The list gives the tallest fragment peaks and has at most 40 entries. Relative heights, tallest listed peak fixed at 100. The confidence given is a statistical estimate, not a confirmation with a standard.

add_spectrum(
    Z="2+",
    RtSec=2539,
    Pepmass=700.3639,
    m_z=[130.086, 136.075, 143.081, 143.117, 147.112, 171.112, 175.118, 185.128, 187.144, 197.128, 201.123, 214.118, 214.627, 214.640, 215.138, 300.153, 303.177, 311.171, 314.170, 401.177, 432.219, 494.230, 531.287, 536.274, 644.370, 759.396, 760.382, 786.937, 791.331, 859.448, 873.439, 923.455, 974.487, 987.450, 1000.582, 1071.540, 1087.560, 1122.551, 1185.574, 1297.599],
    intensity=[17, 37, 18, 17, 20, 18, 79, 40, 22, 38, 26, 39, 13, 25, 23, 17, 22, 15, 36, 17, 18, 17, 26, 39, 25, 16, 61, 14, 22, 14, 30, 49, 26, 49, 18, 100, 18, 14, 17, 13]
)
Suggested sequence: LTNPTNDIVEQR 0.99
Chemical formula: C58H98N18O22; Theoretical neutral mass: 1398.7103 Da; Bond coverage: 10 of 11; Order taken from the database: L1-T2
Ions assigned:
175.118	y1
187.144	a2
197.128	b2-H2O
215.138	b2
303.177	y2
311.171	b3-H2O
432.219	y3
531.287	y4
536.274	y9++
644.370	y5
759.396	y6
873.439	y7
974.487	y8
1071.540	y9
1185.574	y10

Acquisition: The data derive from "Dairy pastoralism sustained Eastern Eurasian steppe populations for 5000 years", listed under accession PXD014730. Dental calculus demineralized, proteins extracted with a modified SP3 protocol, digested and analysed by LC-MS/MS on a Thermo Q Exactive. Recorded for this sample: organism: Homo sapiens (ancient); material: dental calculus; extract: demineralized, SP3 protein extraction. The proteins had been digested by trypsin. Spectrometer: Q Exactive.